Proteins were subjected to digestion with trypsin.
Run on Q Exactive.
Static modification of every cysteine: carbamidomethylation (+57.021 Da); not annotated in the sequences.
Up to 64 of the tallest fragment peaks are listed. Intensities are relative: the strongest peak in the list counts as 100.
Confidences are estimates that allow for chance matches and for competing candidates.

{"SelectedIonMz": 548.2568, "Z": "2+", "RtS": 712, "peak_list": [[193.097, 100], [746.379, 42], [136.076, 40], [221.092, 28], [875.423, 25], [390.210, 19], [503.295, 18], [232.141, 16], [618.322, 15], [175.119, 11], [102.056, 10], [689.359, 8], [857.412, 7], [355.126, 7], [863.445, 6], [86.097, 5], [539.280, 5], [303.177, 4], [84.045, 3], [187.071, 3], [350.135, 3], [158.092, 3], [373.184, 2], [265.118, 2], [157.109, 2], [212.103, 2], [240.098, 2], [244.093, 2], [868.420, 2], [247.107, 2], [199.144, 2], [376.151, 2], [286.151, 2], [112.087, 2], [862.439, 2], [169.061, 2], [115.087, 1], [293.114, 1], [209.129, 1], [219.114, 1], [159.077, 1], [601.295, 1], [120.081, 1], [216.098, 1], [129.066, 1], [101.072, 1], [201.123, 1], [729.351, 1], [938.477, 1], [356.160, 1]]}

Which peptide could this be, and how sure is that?
GYEGADLSQR [confident, 99%]

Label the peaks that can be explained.
y1 at 175.119, y2 at 303.177, y3 at 390.210, y4 at 503.295, y5 at 618.322, y6 at 689.359, y7 at 746.379, y8 at 875.423, b2 at 221.092, b3 at 350.135, y1-H2O at 157.109, y1-NH3 at 158.092, y2-NH3 at 286.151, y3-NH3 at 373.184, y5-NH3 at 601.295, y7-NH3 at 729.351, y8-H2O at 857.412, a2 at 193.097, int GA at 129.066, int EG-CO at 159.077, int EG-H2O at 169.061, int EG at 187.071, int LS at 201.123, int SQ at 216.098, int GAD at 244.093, int YE-CO at 265.118, int YE at 293.114, E-H2O immonium at 84.045, L/I immonium at 86.097, Q immonium at 101.072, E immonium at 102.056, R-NH3 immonium at 112.087, Y immonium at 136.076

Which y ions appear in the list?
y1, y2, y3, y4, y5, y6, y7 and y8.

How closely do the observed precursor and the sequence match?
That is an error of -0.2 ppm, since the calculated m/z is 548.2569.

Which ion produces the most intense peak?
That peak, m/z 193.097, is a2: the first 2 residues (GY), charge 1+, minus CO.